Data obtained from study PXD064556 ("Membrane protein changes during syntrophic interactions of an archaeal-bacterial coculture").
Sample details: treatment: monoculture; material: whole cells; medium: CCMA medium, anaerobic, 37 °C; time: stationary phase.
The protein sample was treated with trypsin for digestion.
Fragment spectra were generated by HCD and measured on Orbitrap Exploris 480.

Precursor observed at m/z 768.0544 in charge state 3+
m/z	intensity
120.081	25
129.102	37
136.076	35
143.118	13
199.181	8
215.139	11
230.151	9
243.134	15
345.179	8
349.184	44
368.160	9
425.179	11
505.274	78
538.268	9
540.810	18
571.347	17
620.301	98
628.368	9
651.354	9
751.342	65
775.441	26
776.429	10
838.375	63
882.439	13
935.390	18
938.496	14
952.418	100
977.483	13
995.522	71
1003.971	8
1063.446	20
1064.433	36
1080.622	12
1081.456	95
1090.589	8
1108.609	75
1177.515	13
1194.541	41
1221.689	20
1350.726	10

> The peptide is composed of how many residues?
21 amino acid residues.

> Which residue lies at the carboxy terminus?
Arginine (R).

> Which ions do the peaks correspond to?
y3 349.18; y5 505.27; y6 620.30; y7 751.34; y8 838.38; y9 952.42; y10 1081.46; y11 1194.54; b2 230.15; b3 345.18; b5 571.35; b6 628.37; b7 775.44; b8 938.50; b9 995.52; b10 1108.61; b11 1221.69; b12 1350.73; b18^2+ 977.48; y9-17 935.39; y10-18 1063.45; y10-17 1064.43; y11-17 1177.52; b10-18 1090.59; internal IE-28 215.14; internal IE 243.13; internal GFY 368.16; imm(F) 120.08; imm(Y) 136.08

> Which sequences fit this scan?
* TKDLLGFYGIIENSMDGVSSR - 99%

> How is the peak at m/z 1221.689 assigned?
Assignment for m/z 1221.689: b11, i.e. the first 11 residues (TKDLLGFYGII), charge 1+.